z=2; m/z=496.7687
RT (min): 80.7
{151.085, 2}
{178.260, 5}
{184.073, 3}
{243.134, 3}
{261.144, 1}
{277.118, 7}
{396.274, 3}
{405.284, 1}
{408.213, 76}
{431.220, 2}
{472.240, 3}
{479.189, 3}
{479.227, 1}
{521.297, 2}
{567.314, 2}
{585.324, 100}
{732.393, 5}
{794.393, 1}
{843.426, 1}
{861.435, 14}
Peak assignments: 261.144 (y2), 408.213 (y3), 521.297 (y4), 794.393 (y7), 472.240 (b5), 585.324 (b6), 732.393 (b7), 861.435 (b8), 243.134 (y2-H2O), 567.314 (b6-H2O), 843.426 (b8-H2O), 277.118 (int. FE)
Potential peptides:
1. VVSDAIFEL, moderate, 65%
2. AITEGIFEL, very weak, 35%
More than one sequence is compatible with the scan.
Precursor neutral mass: 991.523 Da

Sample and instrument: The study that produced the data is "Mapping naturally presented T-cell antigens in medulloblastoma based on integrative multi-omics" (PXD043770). Material from Homo sapiens was analysed. Experimental condition: material: brain tumor tissue; clinical group: medulloblastoma; extract: HLA class I immunoprecipitation (W6/32). The peptides under study were measured in the absence of a protease digestion step. Instrument used: Orbitrap Fusion Lumos. Fragmentation used: CID.